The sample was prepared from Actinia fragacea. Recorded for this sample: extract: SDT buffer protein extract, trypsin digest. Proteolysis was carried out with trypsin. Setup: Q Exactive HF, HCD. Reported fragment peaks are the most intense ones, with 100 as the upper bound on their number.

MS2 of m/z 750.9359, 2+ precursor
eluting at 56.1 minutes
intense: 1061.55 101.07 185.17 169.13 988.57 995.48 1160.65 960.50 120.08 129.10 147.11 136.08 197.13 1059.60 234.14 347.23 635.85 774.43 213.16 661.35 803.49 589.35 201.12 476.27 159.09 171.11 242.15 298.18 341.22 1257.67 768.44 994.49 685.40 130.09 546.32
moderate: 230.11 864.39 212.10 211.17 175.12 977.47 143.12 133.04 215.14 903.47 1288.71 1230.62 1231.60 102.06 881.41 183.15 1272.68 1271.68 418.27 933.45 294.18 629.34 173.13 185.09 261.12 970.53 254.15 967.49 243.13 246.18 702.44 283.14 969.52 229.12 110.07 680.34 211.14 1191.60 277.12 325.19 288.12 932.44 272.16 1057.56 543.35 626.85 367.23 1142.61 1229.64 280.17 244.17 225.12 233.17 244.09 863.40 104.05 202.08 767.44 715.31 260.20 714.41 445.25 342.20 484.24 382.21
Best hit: VLQTAGQTLLELSK - 0.99
PTMs: none | Molecular formula: C66H117N17O22 | Monoisotopic mass: 1499.8559 Da | Mass error: +0.9 ppm | Source protein: Mediator of RNA polymerase II transcription subunit 11 (LOC116298859, A0A6P8I401) | Residues: 21-34 | Precursor neutral mass: 1499.857 Da | Stretches of unproven order: V1-L2, G6-Q7
Ion assignments: 101.07 Imm-Q, 102.06 Imm-E, 129.10 y(1)-H2O+, 130.09 y(1)-NH3+, 147.11 y(1)+, 185.17 a(2)+, 212.10 int(TAG-H2O), 213.16 b(2)+, 230.11 int(TAG), 234.14 y(2)+, 341.22 b(3)+, 347.23 y(3)+, 476.27 y(4)+, 589.35 y(5)+, 635.85 y(12)-H2O++, 702.44 y(6)+, 803.49 y(7)+, 988.57 y(9)+, 1059.60 y(10)+, 1160.65 y(11)+, 1271.68 y(12)-NH3+, 1272.68 y(12)-NH3+ isotope, 1288.71 y(12)+